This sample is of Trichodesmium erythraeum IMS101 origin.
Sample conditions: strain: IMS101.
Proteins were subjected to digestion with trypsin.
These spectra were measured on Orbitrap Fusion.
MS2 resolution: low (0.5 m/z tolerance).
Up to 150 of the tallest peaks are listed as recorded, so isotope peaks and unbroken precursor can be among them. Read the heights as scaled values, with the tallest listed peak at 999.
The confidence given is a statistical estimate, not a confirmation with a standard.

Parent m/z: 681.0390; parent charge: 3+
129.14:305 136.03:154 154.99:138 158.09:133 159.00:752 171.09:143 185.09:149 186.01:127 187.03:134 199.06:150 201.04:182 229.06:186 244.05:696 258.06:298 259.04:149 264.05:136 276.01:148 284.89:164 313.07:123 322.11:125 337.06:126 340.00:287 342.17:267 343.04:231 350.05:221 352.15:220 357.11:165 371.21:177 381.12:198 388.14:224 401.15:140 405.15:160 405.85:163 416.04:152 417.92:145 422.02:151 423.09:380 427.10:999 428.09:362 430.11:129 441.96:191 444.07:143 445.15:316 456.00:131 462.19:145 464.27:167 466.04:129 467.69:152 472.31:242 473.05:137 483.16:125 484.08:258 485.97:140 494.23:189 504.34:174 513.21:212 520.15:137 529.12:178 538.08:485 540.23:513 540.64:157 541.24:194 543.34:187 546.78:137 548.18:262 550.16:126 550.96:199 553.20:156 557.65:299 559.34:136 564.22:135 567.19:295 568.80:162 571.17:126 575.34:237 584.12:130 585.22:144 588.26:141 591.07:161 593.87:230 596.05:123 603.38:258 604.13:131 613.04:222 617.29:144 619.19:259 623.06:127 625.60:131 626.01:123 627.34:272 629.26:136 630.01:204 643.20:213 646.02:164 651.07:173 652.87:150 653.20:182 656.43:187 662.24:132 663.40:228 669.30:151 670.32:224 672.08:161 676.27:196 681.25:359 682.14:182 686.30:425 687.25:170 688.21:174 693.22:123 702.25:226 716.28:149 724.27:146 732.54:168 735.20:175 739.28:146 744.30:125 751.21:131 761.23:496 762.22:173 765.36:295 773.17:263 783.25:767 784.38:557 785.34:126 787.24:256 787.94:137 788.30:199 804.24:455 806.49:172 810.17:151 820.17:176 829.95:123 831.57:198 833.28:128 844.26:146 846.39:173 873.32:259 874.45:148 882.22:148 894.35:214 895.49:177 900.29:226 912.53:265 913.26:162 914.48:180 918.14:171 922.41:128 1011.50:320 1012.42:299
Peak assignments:
244.05	y2
357.11	y3
585.22	y5
686.30	y6
783.25	y7
1011.50	y9
804.24	b7
529.12	b5-H2O
129.14	a2 or y1-H2O
159.00	imm W
687.25	y6 13C
Possible peptides:
- GVWGFQELLVEPTLDIPK - 0.99
Molecular formula: C97H149N21O27
Mass error: +1.0 ppm
Intensity explained: 14%
Bonds covered: 7 of 17
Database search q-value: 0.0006
Protein: Uncharacterized protein (Tery_1726, Q114T5)
Location: 310-327
Protein's organism: Trichodesmium erythraeum
Observed mass: 2040.095 Da
Order taken from the database: G1-E7, V10-E11, L14-D15, P17-K18